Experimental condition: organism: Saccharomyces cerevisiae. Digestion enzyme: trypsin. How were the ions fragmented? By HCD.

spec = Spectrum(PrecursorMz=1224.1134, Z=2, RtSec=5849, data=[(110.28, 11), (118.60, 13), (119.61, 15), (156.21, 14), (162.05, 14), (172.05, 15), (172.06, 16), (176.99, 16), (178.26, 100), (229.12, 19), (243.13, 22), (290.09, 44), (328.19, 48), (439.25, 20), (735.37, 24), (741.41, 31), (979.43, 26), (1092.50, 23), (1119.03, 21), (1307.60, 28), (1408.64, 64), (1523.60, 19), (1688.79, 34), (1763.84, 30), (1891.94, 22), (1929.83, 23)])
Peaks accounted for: y6 735.37 | y8 979.43 | y9 1092.50 | y11 1307.60 | y12 1408.64 | y15 1763.84 | b2 243.13
Interpretation: IEVQTLQNLTNTLDEQETETK
Estimated confidence: 0.90
Other candidates: none
Calculated monoisotopic mass: 2446.2075 Da
Error: +1.9 ppm
Explained intensity: 31%
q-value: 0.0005
Neutral mass: 2446.212 Da